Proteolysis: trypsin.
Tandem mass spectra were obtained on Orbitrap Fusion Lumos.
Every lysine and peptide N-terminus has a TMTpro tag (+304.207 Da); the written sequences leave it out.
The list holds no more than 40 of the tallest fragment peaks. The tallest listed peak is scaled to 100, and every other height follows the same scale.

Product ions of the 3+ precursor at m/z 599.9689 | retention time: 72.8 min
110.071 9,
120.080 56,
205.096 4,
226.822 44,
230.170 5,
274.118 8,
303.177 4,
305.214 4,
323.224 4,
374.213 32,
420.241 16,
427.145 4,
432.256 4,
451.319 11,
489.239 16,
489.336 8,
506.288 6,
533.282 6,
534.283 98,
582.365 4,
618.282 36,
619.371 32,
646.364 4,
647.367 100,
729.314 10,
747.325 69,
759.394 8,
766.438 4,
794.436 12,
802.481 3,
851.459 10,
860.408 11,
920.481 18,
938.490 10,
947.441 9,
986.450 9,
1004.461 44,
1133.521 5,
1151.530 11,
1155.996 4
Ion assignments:
303.177 y2 +QR
374.213 y3 +A
489.239 y4 +D
618.282 y5 +E
747.325 y6 +E
860.408 y7 +I
947.441 y8 +S
1004.461 y9 +G
1151.530 y10 +F
420.241 b1 +D
534.283 b2 +N
647.367 b3 +I
794.436 b4 +F
851.459 b5 +G
938.490 b6 +S
729.314 y6-H2O
986.450 y9-H2O
1133.521 y10-H2O
920.481 b6-H2O
506.288 a2
619.371 a3
766.438 a4
205.096 int FG
120.080 imm(F)
305.214 tag ion
Best candidate: DNIFGSIEEDAQR
Confidence in the match: confident, 99%
Theoretical neutral mass: 1796.8865 Da; Share of listed intensity explained: 83%; Backbone bonds with an ion: 11 of 12; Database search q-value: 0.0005; Precursor neutral mass: 1796.885 Da